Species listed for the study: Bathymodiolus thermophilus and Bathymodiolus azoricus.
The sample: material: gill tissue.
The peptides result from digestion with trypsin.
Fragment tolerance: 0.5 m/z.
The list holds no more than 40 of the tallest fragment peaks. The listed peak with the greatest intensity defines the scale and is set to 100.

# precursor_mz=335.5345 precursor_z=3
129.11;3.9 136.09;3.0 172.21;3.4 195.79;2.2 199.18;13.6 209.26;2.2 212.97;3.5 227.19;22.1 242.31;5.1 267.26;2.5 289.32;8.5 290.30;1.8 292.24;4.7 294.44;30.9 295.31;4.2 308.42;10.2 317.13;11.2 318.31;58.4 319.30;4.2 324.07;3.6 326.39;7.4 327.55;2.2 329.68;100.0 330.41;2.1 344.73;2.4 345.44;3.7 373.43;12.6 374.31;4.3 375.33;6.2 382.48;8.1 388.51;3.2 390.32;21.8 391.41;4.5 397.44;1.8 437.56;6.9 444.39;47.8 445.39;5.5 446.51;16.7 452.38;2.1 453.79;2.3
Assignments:
136.09  imm. Y
242.31  b2
289.32  y2
308.42  b5(2+)
329.68  precursor-H2O(3+)
373.43  y6-H2O(2+) or y3-NH3
382.48  y6(2+)
390.32  y3
391.41  y3+i
446.51  y7(2+)
452.38  b4
Proposed peptide: LKIPYTNR, 0.90
Formula: C46H77N13O12
Monoisotopic mass: 1003.5815 Da
Intensity explained: 42%
Bonds covered: 5 of 7
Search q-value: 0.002
Precursor neutral mass: 1003.582 Da
Order not shown by the fragments: I3-P4, N7-R8